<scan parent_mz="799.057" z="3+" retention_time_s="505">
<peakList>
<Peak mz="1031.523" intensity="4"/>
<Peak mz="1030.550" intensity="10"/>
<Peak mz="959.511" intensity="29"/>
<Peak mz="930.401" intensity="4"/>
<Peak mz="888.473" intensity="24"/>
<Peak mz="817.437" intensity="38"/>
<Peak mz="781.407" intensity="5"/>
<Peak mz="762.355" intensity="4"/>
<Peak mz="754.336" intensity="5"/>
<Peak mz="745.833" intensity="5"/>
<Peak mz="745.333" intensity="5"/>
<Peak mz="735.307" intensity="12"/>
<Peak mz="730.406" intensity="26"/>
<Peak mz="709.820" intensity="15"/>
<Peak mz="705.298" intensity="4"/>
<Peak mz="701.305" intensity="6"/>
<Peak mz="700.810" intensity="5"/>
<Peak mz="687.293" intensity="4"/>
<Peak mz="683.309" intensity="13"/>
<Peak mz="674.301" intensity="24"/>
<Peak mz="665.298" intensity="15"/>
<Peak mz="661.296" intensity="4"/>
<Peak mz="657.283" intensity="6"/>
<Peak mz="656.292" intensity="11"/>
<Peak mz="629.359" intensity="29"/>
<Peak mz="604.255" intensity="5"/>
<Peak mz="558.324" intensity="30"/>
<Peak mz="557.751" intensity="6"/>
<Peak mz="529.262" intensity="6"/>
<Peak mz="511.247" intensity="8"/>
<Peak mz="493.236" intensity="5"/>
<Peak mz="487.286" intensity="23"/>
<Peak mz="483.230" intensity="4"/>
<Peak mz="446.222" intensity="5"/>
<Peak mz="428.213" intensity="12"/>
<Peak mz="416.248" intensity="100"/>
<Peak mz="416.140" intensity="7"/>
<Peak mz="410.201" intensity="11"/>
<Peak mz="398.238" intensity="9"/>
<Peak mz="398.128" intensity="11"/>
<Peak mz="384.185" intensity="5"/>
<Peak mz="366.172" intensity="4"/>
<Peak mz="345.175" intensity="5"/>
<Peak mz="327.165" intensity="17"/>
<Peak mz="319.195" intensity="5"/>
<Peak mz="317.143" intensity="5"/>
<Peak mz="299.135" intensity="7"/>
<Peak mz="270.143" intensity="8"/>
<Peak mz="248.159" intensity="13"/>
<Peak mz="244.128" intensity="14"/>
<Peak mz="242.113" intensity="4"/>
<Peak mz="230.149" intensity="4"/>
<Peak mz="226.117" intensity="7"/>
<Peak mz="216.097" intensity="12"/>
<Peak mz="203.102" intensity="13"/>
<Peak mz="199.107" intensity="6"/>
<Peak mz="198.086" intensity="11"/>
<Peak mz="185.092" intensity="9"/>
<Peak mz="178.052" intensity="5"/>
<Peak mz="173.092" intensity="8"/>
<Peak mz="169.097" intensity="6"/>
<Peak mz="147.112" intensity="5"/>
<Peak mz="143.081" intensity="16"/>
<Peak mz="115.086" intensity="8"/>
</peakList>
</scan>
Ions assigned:
147.112	y1
248.159	y2
319.195	y3
416.248	y4
487.286	y5
558.324	y6
629.359	y7
730.406	y8
817.437	y9
888.473	y10
959.511	y11
1030.550	y12
143.081	b2
244.128	b3
345.175	b4
446.222	b5
762.355	b8
230.149	y2-H2O
398.238	y4-H2O
226.117	b3-H2O
327.165	b4-H2O
428.213	b5-H2O
529.262	b6-H2O
745.333	b8-NH3
115.086	a2
169.097	internal-AP
173.092	internal-AT
185.092	internal-TT-H2O
198.086	internal-TN-H2O
203.102	internal-TT
216.097	internal-TN
270.143	internal-PAT
299.135	internal-TTN-H2O
317.143	internal-TTN
Best match: AATTTTNTDATTNTAAASTAAAPATK [almost certain, 99%]
Modified residues: none; Formula: C96H163N29O42; Monoisotopic mass: 2394.1510 Da; Matched intensity: 70%; Bond coverage: 17 of 25; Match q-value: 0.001; Source protein: RNA-binding region RNP-1 domain-containing protein (DDB_G0284167, Q54Q30); Location: 153-178; Protein's organism: Dictyostelium discoideum; Precursor neutral mass: 2394.149 Da

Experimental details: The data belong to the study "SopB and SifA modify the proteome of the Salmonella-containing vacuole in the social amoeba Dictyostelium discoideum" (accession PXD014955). Organisms in this study: Dictyostelium discoideum and Salmonella enterica subsp. enterica serovar Typhimurium str. 14028S. Recorded for this sample: fraction: gel slice 6. Digestion was done with trypsin. Note that the data were acquired on Q Exactive with HCD fragmentation.